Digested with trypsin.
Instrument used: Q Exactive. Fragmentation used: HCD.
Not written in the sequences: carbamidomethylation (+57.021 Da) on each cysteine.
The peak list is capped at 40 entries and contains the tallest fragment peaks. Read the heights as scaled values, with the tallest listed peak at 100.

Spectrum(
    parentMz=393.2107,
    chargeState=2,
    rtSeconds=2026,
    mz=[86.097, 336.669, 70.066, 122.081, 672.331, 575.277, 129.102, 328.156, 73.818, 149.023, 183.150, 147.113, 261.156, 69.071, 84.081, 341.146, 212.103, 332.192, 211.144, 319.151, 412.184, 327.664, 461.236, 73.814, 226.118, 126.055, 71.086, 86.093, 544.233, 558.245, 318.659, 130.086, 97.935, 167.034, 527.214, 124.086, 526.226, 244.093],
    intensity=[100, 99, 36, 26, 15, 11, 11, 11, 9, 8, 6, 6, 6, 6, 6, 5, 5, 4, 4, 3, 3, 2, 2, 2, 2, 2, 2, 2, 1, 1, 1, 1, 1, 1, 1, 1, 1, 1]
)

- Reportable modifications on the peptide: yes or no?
  None.

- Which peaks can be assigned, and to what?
  147.113,y(1) +K
261.156,y(2) +N
332.192,y(3) +A
461.236,y(4) +E
575.277,y(5) +N
672.331,y(6) +P
336.669,y(6)^2+
211.144,b(2) +IP
129.102,y(1)-H2O
130.086,y(1)-NH3
327.664,y(6)-H2O^2+
328.156,y(6)-NH3^2+
183.150,a(2)
212.103,internal-PN
244.093,internal-NE
341.146,internal-PNE
412.184,internal-PNEA
526.226,internal-PNEAN
70.066,P immonium
84.081,K-NH3 immonium
86.097,L/I immonium

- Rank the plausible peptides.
  - IPNEANK (firm, 99%)